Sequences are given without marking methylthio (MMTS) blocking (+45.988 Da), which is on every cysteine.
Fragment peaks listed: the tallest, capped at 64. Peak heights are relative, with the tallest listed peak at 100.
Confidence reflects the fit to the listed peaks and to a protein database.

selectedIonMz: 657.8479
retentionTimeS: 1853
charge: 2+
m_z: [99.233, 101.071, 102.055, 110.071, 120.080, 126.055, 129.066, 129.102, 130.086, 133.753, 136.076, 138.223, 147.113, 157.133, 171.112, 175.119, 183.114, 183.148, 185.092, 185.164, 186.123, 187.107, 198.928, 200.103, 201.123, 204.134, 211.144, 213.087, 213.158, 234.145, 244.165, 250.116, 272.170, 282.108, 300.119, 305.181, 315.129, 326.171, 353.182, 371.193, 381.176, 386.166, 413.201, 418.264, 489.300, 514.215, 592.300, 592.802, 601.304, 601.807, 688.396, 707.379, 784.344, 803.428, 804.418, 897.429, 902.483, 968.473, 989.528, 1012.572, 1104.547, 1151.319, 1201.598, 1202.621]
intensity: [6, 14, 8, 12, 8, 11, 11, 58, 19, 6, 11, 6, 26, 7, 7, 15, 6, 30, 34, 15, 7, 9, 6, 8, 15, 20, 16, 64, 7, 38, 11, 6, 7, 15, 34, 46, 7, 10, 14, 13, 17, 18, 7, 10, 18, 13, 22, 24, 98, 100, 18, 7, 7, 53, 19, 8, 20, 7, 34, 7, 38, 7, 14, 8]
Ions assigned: 101.071: Imm-Q; 129.102: y1-18; 130.086: y1-17; 147.113: y1; 183.148: a2; 185.092: internal-PD-28; 187.107: internal-SV; 200.103: internal-AQ; 211.144: b2; 213.087: internal-PD; 234.145: y2; 282.108: internal-PDS-18; 300.119: internal-PDS; 305.181: y3; 315.129: internal-DAQ; 326.171: b3; 386.166: internal-DAQA; 413.201: b4; 418.264: y4; 489.300: y5; 514.215: internal-PDSVD; 592.300: y12-18^2+; 592.802: y12-18^2+ isotope; 601.304: y12^2+; 601.807: y12^2+ isotope; 688.396: y7; 803.428: y8; 897.429: b9; 902.483: y9; 989.528: y10; 1104.547: y11; 1201.598: y12
Peptide matches: {"IPDSVDAQAIASK": "confident, 99%"}
Mods: none | Elemental formula: C56H95N15O21 | Error: -1.1 ppm | Source protein: Alpha-crystallin A chain-like (LOC103512951, A0A1S3D7B6) | Residues: 124-136 | Order taken from the database: A7-Q8

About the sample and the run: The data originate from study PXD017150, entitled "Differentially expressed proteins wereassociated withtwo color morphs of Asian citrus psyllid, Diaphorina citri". Biological source: Diaphorina citri. For digestion, trypsin was used. Instrument for these spectra: Q Exactive.